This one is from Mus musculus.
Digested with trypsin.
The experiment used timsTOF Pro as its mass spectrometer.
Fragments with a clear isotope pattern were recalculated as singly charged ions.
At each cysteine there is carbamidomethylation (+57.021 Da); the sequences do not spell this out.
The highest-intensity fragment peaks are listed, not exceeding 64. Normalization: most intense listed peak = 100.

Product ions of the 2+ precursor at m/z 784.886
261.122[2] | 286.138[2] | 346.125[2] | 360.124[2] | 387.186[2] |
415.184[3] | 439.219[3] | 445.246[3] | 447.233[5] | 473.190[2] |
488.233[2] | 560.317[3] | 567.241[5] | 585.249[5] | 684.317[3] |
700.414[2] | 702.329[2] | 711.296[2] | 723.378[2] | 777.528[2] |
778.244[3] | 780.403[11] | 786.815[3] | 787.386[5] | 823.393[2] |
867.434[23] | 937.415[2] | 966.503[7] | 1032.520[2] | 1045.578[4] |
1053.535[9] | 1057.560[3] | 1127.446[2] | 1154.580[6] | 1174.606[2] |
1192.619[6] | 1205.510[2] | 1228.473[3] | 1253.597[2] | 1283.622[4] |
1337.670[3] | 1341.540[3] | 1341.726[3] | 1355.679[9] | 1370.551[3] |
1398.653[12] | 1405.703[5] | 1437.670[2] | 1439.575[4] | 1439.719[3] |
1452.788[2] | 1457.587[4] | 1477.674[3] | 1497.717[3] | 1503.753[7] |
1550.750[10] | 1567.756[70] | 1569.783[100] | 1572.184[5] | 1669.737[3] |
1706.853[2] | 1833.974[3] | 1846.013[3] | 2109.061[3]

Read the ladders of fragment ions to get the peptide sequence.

Precursor m/z 784.886, charge 2+, neutral mass 1567.757 Da.

y ions: C-terminus first, starting mass water plus a proton (19.018):
y? 447.233: +428.215 = an open gap
y? 560.317: +113.084 = L/I
y? 723.378: +163.061 = Y
y? 780.403: +57.025 = G
y? 867.434: +87.031 = S
y? 966.503: +99.069 = V
y? 1053.535: +87.032 = S
y? 1154.580: +101.045 = T
y? 1283.622: +129.042 = E
y? 1398.653: +115.031 = D
y? 1497.717: +99.064 = V
From the end of the y ladder to the whole peptide (MH+): 71.05 = A

b fragments, read from the N-terminus, starting with one proton (1.007):
b? 286.138: +285.131 = possibly E + R, or V + W (order not shown)
b? 415.184: +129.046 = E
b? 702.329: +287.145 = possibly M + R, or T + W (order not shown)

So far the sequence reads AVDETSVSGYL[gap 428.215], with masses in place of the unread parts. Mass does not tell L from I, so L stands for either.

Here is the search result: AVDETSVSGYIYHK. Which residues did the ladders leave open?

428.215 = YHK (calculated 428.217)
Whole peptide: calculated 1567.752 Da, measured 1567.757.

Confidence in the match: 0.99
Marked peaks:
286.138,b3
346.125,DET internal
387.186,a4
415.184,b4
447.233,y3
560.317,y4
585.249,b6-H2O
684.317,b7-H2O
702.329,b7
723.378,y5
780.403,y6
867.434,y7
966.503,y8
1053.535,y9
1154.580,y10
1283.622,y11
1398.653,y12
1497.717,y13